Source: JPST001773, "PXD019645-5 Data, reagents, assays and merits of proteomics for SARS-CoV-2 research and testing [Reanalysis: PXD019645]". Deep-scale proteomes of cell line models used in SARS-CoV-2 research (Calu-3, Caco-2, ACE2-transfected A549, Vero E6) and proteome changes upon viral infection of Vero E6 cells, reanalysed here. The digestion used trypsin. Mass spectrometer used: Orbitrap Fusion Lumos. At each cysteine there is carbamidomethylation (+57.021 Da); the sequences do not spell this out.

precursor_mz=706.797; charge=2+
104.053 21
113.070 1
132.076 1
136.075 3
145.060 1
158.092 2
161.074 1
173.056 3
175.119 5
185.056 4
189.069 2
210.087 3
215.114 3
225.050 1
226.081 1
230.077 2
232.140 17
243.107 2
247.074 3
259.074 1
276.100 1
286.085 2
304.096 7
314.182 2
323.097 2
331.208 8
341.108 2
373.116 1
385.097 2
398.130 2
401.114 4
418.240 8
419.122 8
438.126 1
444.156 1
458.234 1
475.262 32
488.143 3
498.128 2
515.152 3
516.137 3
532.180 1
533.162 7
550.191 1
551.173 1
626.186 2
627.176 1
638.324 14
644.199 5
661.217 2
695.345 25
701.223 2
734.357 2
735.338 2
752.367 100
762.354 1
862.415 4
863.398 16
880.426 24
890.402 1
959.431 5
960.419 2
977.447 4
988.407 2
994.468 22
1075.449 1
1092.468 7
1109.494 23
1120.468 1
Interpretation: DGMDNQGGYGSVGR
Estimated confidence: 99%
Modified residues: none
Explained intensity: 89%
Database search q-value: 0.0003
Residues the ladder does not order: D1-G2
Peak identities: 752.367 y8 | 475.262 y5 | 695.345 y7 | 880.426 y9 | 1109.494 y11 | 994.468 y10 | 104.053 imm M | 232.140 y2 | 863.398 y9-NH3 | 638.324 y6 | 419.122 b4 | 331.208 y3 | 418.240 y4 | 533.162 b5 | 1092.468 y11-NH3 | 304.096 b3 | 644.199 b6-NH3 | 175.119 y1 | 977.447 y10-NH3 | 862.415 y9-H2O | 401.114 b4-H2O | 247.074 MD internal | 173.056 b2 | 516.137 b5-NH3 | 515.152 b5-H2O | 136.075 imm Y | 215.114 y2-NH3 | 661.217 b6 | 230.077 DN internal | 243.107 NQ internal | 734.357 y8-H2O | 735.338 y8-NH3 | 286.085 b3-H2O | 701.223 b7-NH3 | 189.069 GM internal | 158.092 y1-NH3 | 314.182 y3-NH3 | 458.234 y5-NH3 | 145.060 a2 | 161.074 GM-CO internal | 276.100 a3